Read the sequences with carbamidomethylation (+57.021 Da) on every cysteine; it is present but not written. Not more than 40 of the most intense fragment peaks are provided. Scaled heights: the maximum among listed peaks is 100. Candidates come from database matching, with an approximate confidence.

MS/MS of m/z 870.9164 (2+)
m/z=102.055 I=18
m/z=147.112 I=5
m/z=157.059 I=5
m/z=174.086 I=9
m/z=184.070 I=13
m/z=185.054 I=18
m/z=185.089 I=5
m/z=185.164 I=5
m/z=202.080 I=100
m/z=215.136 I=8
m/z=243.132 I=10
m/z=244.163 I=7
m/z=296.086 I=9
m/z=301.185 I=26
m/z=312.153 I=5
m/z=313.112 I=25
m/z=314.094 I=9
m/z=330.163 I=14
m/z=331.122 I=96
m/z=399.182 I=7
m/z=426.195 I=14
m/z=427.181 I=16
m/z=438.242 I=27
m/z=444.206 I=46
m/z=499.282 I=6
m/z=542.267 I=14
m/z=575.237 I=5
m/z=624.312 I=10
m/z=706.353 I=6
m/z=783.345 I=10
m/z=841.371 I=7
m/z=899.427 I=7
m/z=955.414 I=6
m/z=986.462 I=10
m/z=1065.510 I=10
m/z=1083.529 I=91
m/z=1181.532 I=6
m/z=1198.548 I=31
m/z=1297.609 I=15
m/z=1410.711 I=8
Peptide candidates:
1) NSELVDPSFQWHGPK (very strong, 99%)
Modifications: none; Calculated monoisotopic mass: 1739.8267 Da; Error: -4.9 ppm; Share of listed intensity explained: 87%; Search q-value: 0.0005; Observed mass: 1739.818 Da; Order not fixed by the main ion series: N1-S2, P7-W11
Assignments: 102.055 imm. E | 147.112 y1 | 174.086 a2 | 184.070 b2-H2O | 185.054 b2-NH3 | 185.089 internal PS | 202.080 b2 | 215.136 internal EL-CO | 243.132 internal EL | 244.163 y2 | 301.185 y3 | 312.153 internal VDP | 313.112 b3-H2O | 314.094 b3-NH3 | 330.163 internal SEL | 331.122 b3 | 399.182 internal VDPS | 426.195 b4-H2O | 427.181 b4-NH3 | 438.242 y4 | 444.206 b4 | 542.267 y9^2+ | 1065.510 y9-H2O | 1083.529 y9 | 1181.532 y10-NH3 | 1198.548 y10 | 1410.711 y12

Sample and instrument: The biological source of the sample is Bos taurus. The sample: strain: Sahiwal; material: spermatozoa. Cleaved with trypsin. Instrument for these spectra: maXis.